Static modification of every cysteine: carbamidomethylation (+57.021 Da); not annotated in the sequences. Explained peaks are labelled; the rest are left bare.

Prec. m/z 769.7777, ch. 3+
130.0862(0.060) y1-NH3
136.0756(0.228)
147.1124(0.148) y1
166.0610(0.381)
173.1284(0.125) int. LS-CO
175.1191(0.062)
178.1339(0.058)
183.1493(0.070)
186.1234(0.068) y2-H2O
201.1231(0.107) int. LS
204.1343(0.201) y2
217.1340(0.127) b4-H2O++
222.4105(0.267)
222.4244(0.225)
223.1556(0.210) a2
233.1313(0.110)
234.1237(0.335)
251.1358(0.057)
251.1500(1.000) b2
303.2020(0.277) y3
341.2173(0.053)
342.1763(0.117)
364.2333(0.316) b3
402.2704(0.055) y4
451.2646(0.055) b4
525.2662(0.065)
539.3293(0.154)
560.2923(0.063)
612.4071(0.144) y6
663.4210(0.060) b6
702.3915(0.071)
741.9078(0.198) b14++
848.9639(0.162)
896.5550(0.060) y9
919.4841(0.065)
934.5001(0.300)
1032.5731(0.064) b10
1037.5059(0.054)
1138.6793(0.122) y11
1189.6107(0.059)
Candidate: IHLSLVANPSHLEAVNPLVVGK
P(correct): 99%
Modified residues: none
Molecular formula: C105H175N29O29
Intensity explained: 53%
Backbone bonds with an ion: 13 of 21
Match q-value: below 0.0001
Protein match: 2-oxoglutarate dehydrogenase, mitochondrial (KK1_008176, A0A151U7Z5)
Location: 270-291
Protein's organism: Cajanus cajan
Precursor neutral mass: 2306.311 Da

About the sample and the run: Origin (species): Cajanus cajan. Experimental condition: material: leaf. The protein sample was treated with trypsin for digestion. The instrument in this experiment was Q Exactive HF.